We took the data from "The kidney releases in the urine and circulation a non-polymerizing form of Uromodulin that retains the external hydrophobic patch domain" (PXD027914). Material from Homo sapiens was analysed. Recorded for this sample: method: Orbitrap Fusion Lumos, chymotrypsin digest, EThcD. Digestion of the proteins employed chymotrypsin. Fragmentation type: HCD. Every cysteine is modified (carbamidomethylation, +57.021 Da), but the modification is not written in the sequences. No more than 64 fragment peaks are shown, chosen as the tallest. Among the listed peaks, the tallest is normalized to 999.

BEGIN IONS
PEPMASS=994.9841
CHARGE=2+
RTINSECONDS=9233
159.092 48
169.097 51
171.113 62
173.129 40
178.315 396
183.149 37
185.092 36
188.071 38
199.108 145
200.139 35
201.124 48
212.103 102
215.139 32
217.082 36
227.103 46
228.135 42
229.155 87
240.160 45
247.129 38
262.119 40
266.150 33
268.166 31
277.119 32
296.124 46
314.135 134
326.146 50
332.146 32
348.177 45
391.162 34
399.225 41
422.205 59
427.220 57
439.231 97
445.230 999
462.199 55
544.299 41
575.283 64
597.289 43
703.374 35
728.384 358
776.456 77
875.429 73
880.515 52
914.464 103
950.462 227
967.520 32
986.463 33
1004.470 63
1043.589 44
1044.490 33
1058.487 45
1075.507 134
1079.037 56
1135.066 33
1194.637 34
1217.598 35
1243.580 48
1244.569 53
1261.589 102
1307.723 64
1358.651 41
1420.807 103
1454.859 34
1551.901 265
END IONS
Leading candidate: NFEALTQAEAWPSVPTDL [99%]
Calculated monoisotopic mass: 1987.9527 Da
Matched intensity: 55%
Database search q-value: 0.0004
Source protein: Galectin-3-binding protein (LGALS3BP, Q08380)
Residues: 286-303
Precursor neutral mass: 1987.954 Da
Order taken from the database: N1-F2, T6-A8, D17-L18
Assignments:
159.09: immonium W
171.11: int PT-CO
185.09: int PS
199.11: int PT
215.14: int LT
217.08: int TD
247.13: y2+
262.12: b2+
277.12: int FE
296.12: int PTD-H2O
314.14: int PTD
348.18: y3+
391.16: b3+
427.22: y4-H2O+
445.23: y4+
462.20: b4+
544.30: y5+
575.28: b5+
597.29: int PSVPTD
728.38: y7+
875.43: b8+
914.46: y8+
1004.47: b9+
1058.49: b10-NH3+
1075.51: b10+
1243.58: b11-H2O+
1244.57: b11-NH3+
1261.59: b11+
1358.65: b12+